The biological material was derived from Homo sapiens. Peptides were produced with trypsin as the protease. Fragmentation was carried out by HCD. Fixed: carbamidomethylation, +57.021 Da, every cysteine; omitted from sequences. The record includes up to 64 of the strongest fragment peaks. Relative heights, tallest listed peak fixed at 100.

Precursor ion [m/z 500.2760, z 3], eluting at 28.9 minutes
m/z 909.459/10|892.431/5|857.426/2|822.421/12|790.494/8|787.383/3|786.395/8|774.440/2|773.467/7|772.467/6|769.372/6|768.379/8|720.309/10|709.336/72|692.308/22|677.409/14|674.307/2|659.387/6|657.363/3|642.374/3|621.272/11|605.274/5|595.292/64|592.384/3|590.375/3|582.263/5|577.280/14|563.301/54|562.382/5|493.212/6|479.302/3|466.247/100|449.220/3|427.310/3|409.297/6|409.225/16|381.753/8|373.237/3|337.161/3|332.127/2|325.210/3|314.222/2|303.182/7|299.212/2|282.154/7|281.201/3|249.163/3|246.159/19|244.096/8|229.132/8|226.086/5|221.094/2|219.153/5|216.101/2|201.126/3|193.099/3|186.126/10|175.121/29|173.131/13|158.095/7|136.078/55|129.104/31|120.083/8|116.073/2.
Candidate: KGKIYSLNEGYAR (firm, 99%)
Mods: none | Formula: C67H107N19O20 | Calculated monoisotopic mass: 1497.7940 Da | Matched intensity: 70% | Cleavages seen: 11 of 12 | Protein's organism: Homo sapiens | Neutral mass: 1497.806 Da
Fragment assignments: y4 (466.247); y6 (709.336); y5 (595.292); immonium Y (136.078); y1 (175.121); y6-NH3 (692.308); y2 (246.159); y3 (409.225); b6 (677.409); y5-H2O (577.280); internal SL-CO (173.131); y7 (822.421); b2 (186.126); y8 (909.459); b7 (790.494); internal NE (244.096); y2-NH3 (229.132); b7-NH3 (773.467); y1-NH3 (158.095); b4-H2O (409.297); y8-NH3 (892.431); a5 (562.382); internal NE-H2O (226.086); internal GY-CO (193.099); b4 (427.310); b5 (590.375); y4-NH3 (449.220); internal SL (201.126); b3 (314.222); internal NE-CO (216.101); internal GKI (299.212); internal GY (221.094)